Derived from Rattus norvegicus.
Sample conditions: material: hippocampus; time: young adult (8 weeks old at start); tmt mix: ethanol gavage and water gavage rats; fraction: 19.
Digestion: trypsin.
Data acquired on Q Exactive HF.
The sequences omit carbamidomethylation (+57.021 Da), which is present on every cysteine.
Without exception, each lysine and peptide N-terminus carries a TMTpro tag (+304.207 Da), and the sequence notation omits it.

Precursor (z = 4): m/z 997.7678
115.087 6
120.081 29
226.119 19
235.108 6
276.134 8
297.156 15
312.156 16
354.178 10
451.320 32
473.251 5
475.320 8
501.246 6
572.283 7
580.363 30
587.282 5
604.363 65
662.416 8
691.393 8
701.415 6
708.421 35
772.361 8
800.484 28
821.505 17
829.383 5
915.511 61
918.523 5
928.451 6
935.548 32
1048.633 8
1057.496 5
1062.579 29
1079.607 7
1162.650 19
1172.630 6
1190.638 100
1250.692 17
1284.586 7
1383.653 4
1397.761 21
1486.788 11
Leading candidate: GLEPVDFQPQAGFAAEGVESGTVFSDINLQEK, 0.99
PTMs: only the fixed ones | Mass error: +0.6 ppm | Explained intensity: 92% | Backbone bonds with an ion: 16 of 31 | Residues the ladder does not order: G1-L2, P9-A11, G12-V23, S25-D26
Marked peaks:
- 120.081: imm(F)
- 226.119: internal QP
- 235.108: internal FS
- 276.134: internal FQ
- 297.156: internal PQA
- 312.156: internal PVD
- 354.178: internal QPQ
- 451.320: y1
- 475.320: b2
- 501.246: internal FQPQ
- 572.283: internal PQAGFA
- 580.363: y2
- 587.282: internal PVDFQ
- 604.363: b3
- 691.393: y3-NH3
- 701.415: b4
- 708.421: y3
- 800.484: b5
- 821.505: y4
- 915.511: b6
- 918.523: y5-NH3
- 935.548: y5
- 1048.633: y6
- 1062.579: b7
- 1162.650: a8
- 1172.630: b8-H2O
- 1190.638: b8
- 1250.692: y8
- 1397.761: y9
- 1486.788: b11